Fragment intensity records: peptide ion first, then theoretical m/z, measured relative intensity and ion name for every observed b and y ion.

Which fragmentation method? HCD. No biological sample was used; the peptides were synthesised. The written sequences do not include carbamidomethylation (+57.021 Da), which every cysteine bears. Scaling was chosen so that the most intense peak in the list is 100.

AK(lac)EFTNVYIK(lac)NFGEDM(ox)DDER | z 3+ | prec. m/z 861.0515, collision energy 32
m/z=862.430; ab=100; ann=b7
m/z=982.342; ab=17; ann=y8
m/z=272.160; ab=14; ann=b2
m/z=175.119; ab=13; ann=y1
m/z=304.162; ab=10; ann=y2
m/z=1243.453; ab=8; ann=y10
m/z=401.203; ab=6; ann=b3
m/z=763.362; ab=6; ann=b6
m/z=1129.410; ab=5; ann=y9
m/z=419.188; ab=5; ann=y3
m/z=1443.569; ab=4; ann=y11
m/z=796.278; ab=4; ann=y6
m/z=681.251; ab=3; ann=y5
m/z=1025.494; ab=3; ann=b8
m/z=1138.578; ab=3; ann=b9
m/z=534.215; ab=2; ann=y4
m/z=893.438; ab=2; ann=b14++
m/z=669.851; ab=1; ann=b10++
m/z=548.271; ab=1; ann=b4
m/z=925.320; ab=1; ann=y7
m/z=431.719; ab=1; ann=b7++
m/z=1556.653; ab=1; ann=y12
m/z=565.209; ab=1; ann=y9++
m/z=950.952; ab=1; ann=b15++
m/z=1338.694; ab=1; ann=b10
m/z=1139.496; ab=1; ann=b18++
m/z=649.319; ab=1; ann=b5

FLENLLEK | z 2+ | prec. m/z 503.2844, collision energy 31
m/z=745.409; ab=100; ann=y6
m/z=858.493; ab=36; ann=y7
m/z=261.160; ab=26; ann=b2
m/z=616.366; ab=23; ann=y5
m/z=276.155; ab=17; ann=y2
m/z=502.324; ab=17; ann=y4
m/z=147.113; ab=17; ann=y1
m/z=389.239; ab=15; ann=y3
m/z=504.245; ab=11; ann=b4
m/z=390.202; ab=6; ann=b3
m/z=730.413; ab=1; ann=b6

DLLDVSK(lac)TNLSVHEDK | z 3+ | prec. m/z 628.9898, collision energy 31
m/z=229.118; ab=100; ann=b2
m/z=1042.516; ab=39; ann=y9
m/z=528.241; ab=34; ann=y4
m/z=714.342; ab=29; ann=y6
m/z=665.336; ab=23; ann=y11++
m/z=941.469; ab=18; ann=y8
m/z=457.229; ab=17; ann=b4
m/z=147.113; ab=15; ann=y1
m/z=828.926; ab=14; ann=y14++
m/z=629.830; ab=14; ann=b11++
m/z=714.870; ab=14; ann=y12++
m/z=772.384; ab=13; ann=y13++
m/z=342.202; ab=12; ann=b3
m/z=827.426; ab=11; ann=y7
m/z=262.140; ab=11; ann=y2
m/z=627.310; ab=10; ann=y5
m/z=391.182; ab=9; ann=y3
m/z=621.820; ab=9; ann=y10++
m/z=1329.664; ab=7; ann=y11
m/z=521.762; ab=6; ann=y9++
m/z=1242.632; ab=4; ann=y10
m/z=944.494; ab=3; ann=b8
m/z=471.238; ab=3; ann=y8++
m/z=414.217; ab=3; ann=y7++
m/z=556.298; ab=2; ann=b5
m/z=679.364; ab=1; ann=b12++
m/z=1428.733; ab=1; ann=y12
m/z=357.674; ab=1; ann=y6++
m/z=1058.536; ab=1; ann=b9

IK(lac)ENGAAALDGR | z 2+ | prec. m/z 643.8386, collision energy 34
m/z=973.470; ab=100; ann=y10
m/z=844.427; ab=50; ann=y9
m/z=314.207; ab=44; ann=b2
m/z=232.140; ab=35; ann=y2
m/z=730.384; ab=33; ann=y8
m/z=602.326; ab=19; ann=y6
m/z=175.119; ab=19; ann=y1
m/z=531.289; ab=14; ann=y5
m/z=1173.586; ab=12; ann=y11
m/z=673.363; ab=11; ann=y7
m/z=443.250; ab=8; ann=b3
m/z=347.167; ab=7; ann=y3
m/z=460.251; ab=6; ann=y4
m/z=587.297; ab=5; ann=y11++
m/z=756.389; ab=3; ann=b7

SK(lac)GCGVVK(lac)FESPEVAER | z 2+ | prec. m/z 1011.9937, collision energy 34
m/z=1063.505; ab=100; ann=y9
m/z=1263.622; ab=100; ann=y10
m/z=1362.690; ab=84; ann=y11
m/z=787.394; ab=48; ann=y7
m/z=916.437; ab=42; ann=y8
m/z=700.362; ab=40; ann=y6
m/z=175.119; ab=32; ann=y1
m/z=288.155; ab=30; ann=b2
m/z=345.177; ab=25; ann=b3
m/z=375.199; ab=21; ann=y3
m/z=474.267; ab=20; ann=y4
m/z=1518.780; ab=20; ann=y13
m/z=1461.758; ab=9; ann=y12
m/z=1735.832; ab=7; ann=y15
m/z=304.162; ab=6; ann=y2
m/z=562.229; ab=4; ann=b5

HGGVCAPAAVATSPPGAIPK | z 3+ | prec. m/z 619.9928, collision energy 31
m/z=679.414; ab=100; ann=y7
m/z=821.372; ab=91; ann=b9
m/z=582.245; ab=78; ann=b6
m/z=375.671; ab=73; ann=b8++
m/z=244.166; ab=59; ann=y2
m/z=147.113; ab=57; ann=y1
m/z=411.190; ab=51; ann=b9++
m/z=750.335; ab=48; ann=b8
m/z=340.153; ab=43; ann=b7++
m/z=340.211; ab=25; ann=y7++
m/z=460.724; ab=24; ann=b10++
m/z=766.446; ab=24; ann=y8
m/z=938.531; ab=24; ann=y10
m/z=920.441; ab=16; ann=b10
m/z=582.361; ab=14; ann=y6
m/z=867.493; ab=13; ann=y9
m/z=252.109; ab=12; ann=b3
m/z=291.626; ab=11; ann=b6++
m/z=511.208; ab=11; ann=b5
m/z=256.108; ab=9; ann=b5++
m/z=496.243; ab=9; ann=b11++
m/z=991.478; ab=8; ann=b11
m/z=357.250; ab=7; ann=y3
m/z=751.364; ab=7; ann=b17++
m/z=485.308; ab=6; ann=y5
m/z=590.340; ab=4; ann=y13++
m/z=195.088; ab=4; ann=b2
m/z=1092.526; ab=3; ann=b12
m/z=291.684; ab=3; ann=y6++
m/z=1108.636; ab=2; ann=y12
m/z=351.178; ab=2; ann=b4
m/z=674.385; ab=1; ann=y15++
m/z=807.906; ab=1; ann=b18++
m/z=428.287; ab=1; ann=y4
m/z=383.727; ab=1; ann=y8++
m/z=1037.599; ab=1; ann=y11
m/z=832.445; ab=1; ann=y18++

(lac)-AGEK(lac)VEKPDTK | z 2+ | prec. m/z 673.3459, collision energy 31
m/z=147.113; ab=100; ann=y1
m/z=248.160; ab=98; ann=y2
m/z=460.240; ab=89; ann=y4
m/z=530.246; ab=64; ann=b4
m/z=330.130; ab=50; ann=b3
m/z=201.087; ab=33; ann=b2
m/z=717.378; ab=30; ann=y6
m/z=588.335; ab=24; ann=y5
m/z=816.446; ab=22; ann=y7
m/z=144.066; ab=22; ann=b1
m/z=629.314; ab=20; ann=b5
m/z=1016.562; ab=16; ann=y8
m/z=363.187; ab=11; ann=y3
m/z=315.161; ab=11; ann=b5++
m/z=508.785; ab=10; ann=y8++
m/z=1145.605; ab=1; ann=y9
m/z=1098.531; ab=1; ann=b9
m/z=601.817; ab=1; ann=y10++
m/z=492.256; ab=1; ann=b8++
m/z=758.357; ab=1; ann=b6

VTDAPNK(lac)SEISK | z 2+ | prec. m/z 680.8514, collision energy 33
m/z=974.515; ab=100; ann=y8
m/z=147.113; ab=50; ann=y1
m/z=487.761; ab=47; ann=y8++
m/z=1160.579; ab=42; ann=y10
m/z=316.150; ab=41; ann=b3
m/z=1045.552; ab=34; ann=y9
m/z=201.123; ab=25; ann=b2
m/z=476.271; ab=19; ann=y4
m/z=234.145; ab=17; ann=y2
m/z=523.280; ab=16; ann=y9++
m/z=563.304; ab=15; ann=y5
m/z=1214.590; ab=12; ann=b11
m/z=877.463; ab=12; ann=y7
m/z=1261.627; ab=10; ann=y11
m/z=347.229; ab=9; ann=y3
m/z=387.187; ab=8; ann=b4
m/z=1014.474; ab=7; ann=b9

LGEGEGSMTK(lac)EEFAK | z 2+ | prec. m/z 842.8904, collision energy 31
m/z=1199.561; ab=100; ann=y10
m/z=147.113; ab=67; ann=y1
m/z=171.113; ab=65; ann=b2
m/z=924.467; ab=57; ann=y7
m/z=623.304; ab=51; ann=y5
m/z=218.150; ab=48; ann=y2
m/z=1385.625; ab=42; ann=y12
m/z=365.218; ab=42; ann=y3
m/z=1142.540; ab=41; ann=y9
m/z=823.420; ab=38; ann=y6
m/z=1055.508; ab=32; ann=y8
m/z=300.155; ab=29; ann=b3
m/z=494.261; ab=29; ann=y4
m/z=486.219; ab=29; ann=b5
m/z=357.177; ab=28; ann=b4
m/z=600.284; ab=13; ann=y10++
m/z=786.348; ab=12; ann=y14++
m/z=1328.604; ab=9; ann=y11
m/z=543.241; ab=7; ann=b6
m/z=462.737; ab=5; ann=y7++
m/z=664.806; ab=4; ann=y11++
m/z=1571.689; ab=4; ann=y14
m/z=528.258; ab=3; ann=y8++
m/z=757.838; ab=3; ann=y13++
m/z=630.273; ab=3; ann=b7
m/z=1538.668; ab=3; ann=b14
m/z=1320.562; ab=3; ann=b12
m/z=1191.520; ab=2; ann=b11
m/z=596.264; ab=2; ann=b11++
m/z=693.316; ab=1; ann=y12++
m/z=1467.631; ab=1; ann=b13

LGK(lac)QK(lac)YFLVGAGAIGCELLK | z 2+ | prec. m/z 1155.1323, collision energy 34
m/z=371.229; ab=100; ann=b3
m/z=499.287; ab=40; ann=b4
m/z=1088.577; ab=36; ann=y11
m/z=699.404; ab=34; ann=b5
m/z=719.376; ab=33; ann=y6
m/z=960.518; ab=23; ann=y9
m/z=1009.535; ab=22; ann=b7
m/z=260.197; ab=21; ann=y2
m/z=502.324; ab=18; ann=y4
m/z=373.281; ab=17; ann=y3
m/z=147.113; ab=15; ann=y1
m/z=862.467; ab=14; ann=b6
m/z=1122.619; ab=11; ann=b8
m/z=1221.688; ab=6; ann=b9
m/z=1349.746; ab=6; ann=b11
m/z=171.113; ab=4; ann=b2

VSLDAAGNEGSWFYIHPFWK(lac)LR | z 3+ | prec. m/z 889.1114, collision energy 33
m/z=918.520; ab=100; ann=y6
m/z=1055.578; ab=65; ann=y7
m/z=175.119; ab=35; ann=y1
m/z=1168.663; ab=28; ann=y8
m/z=1331.726; ab=24; ann=y9
m/z=1478.794; ab=19; ann=y10
m/z=187.108; ab=17; ann=b2
m/z=1090.539; ab=15; ann=y17++
m/z=1055.021; ab=11; ann=y16++
m/z=300.192; ab=8; ann=b3
m/z=528.293; ab=8; ann=y7++
m/z=969.489; ab=8; ann=y14++
m/z=288.203; ab=7; ann=y2